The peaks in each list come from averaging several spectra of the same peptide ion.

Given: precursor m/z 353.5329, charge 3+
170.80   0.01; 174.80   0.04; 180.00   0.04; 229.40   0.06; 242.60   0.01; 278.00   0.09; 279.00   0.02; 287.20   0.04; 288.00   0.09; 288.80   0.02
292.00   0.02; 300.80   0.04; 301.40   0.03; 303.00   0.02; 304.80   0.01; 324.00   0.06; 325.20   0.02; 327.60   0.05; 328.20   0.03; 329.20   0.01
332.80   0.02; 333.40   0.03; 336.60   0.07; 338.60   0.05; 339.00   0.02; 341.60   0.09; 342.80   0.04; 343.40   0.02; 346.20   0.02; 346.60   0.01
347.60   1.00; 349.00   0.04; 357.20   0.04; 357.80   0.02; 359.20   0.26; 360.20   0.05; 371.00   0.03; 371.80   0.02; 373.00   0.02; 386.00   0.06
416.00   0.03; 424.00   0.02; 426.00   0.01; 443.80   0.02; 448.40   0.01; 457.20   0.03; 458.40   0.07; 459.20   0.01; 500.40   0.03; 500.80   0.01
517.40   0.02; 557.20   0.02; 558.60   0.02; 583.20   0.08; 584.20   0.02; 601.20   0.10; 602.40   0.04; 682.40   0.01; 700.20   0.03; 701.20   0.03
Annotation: 288.00 y2; 359.20 y3; 601.20 y5; 357.20 b3; 700.20 b6; 341.60 b6-18^2+; 347.60 precursor-18^3+; 360.20 y3 iso1
Rank 1: VQETIEALR (95%)
PTMs: none
Monoisotopic mass: 1057.5768 Da
Bond coverage: 4 of 8

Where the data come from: This sample is of Danio rerio origin. Fragmentation used: CID. Low-resolution MS/MS; allow 0.5 m/z on fragment masses.